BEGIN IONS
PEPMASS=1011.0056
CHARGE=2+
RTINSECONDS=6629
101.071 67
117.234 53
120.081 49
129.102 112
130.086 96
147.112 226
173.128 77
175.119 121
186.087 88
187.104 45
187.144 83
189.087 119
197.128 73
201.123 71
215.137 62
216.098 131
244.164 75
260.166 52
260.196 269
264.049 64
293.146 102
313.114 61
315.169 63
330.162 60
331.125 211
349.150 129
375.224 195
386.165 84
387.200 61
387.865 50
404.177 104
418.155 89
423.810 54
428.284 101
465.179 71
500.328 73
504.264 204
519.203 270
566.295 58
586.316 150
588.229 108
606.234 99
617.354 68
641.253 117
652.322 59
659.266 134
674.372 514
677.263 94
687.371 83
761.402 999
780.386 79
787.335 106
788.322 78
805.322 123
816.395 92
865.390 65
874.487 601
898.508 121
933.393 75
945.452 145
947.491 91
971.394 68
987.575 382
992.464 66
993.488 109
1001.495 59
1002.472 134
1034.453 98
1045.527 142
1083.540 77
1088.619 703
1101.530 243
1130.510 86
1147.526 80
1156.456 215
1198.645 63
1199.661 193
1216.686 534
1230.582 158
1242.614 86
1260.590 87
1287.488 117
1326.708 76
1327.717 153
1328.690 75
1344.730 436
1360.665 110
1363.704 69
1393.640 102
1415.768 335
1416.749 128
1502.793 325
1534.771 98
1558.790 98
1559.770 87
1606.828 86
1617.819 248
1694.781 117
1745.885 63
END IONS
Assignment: TSSQDSAQQTLLSGLEDLK [very strong, 99%]
Modifications: none; Molecular formula: C83H141N23O35; Precursor error: +0.3 ppm; Explained intensity: 64%; Bond coverage: 17 of 18; Neutral mass: 2019.997 Da
What each peak is: 147.112 y1, 260.196 y2, 375.224 y3, 504.264 y4, 617.354 y5, 674.372 y6, 761.402 y7, 874.487 y8, 987.575 y9, 1088.619 y10, 1216.686 y11, 1344.730 y12, 1415.768 y13, 1502.793 y14, 1617.819 y15, 1745.885 y16, 189.087 b2, 404.177 b4, 519.203 b5, 606.234 b6, 677.263 b7, 805.322 b8, 933.393 b9, 1034.453 b10, 1147.526 b11, 1260.590 b12, 129.102 y1-H2O, 130.086 y1-NH3, 1199.661 y11-NH3, 1326.708 y12-H2O, 1327.717 y12-NH3, 386.165 b4-H2O, 588.229 b6-H2O, 659.266 b7-H2O, 1130.510 b11-NH3, 1242.614 b12-H2O, 187.144 internal TL-CO, 197.128 internal TL-H2O, 215.137 internal TL, 216.098 internal SQ, 313.114 internal SQD-H2O, 331.125 internal SQD, 418.155 internal SSQD, 101.071 imm. Q
Probably co-isolated: TVANANHFFNGQVETLMGEC(cam)EDYLDR/3 at m/z 1010.78, with 175.119 y1, 201.123 b2, 566.295 y4, 1002.472 b9, 1156.456 y9, 1287.488 y10

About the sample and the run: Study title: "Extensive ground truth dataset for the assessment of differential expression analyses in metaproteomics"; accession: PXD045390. Digest: trypsin. MS/MS on Orbitrap Exploris 480, fragmentation by HCD.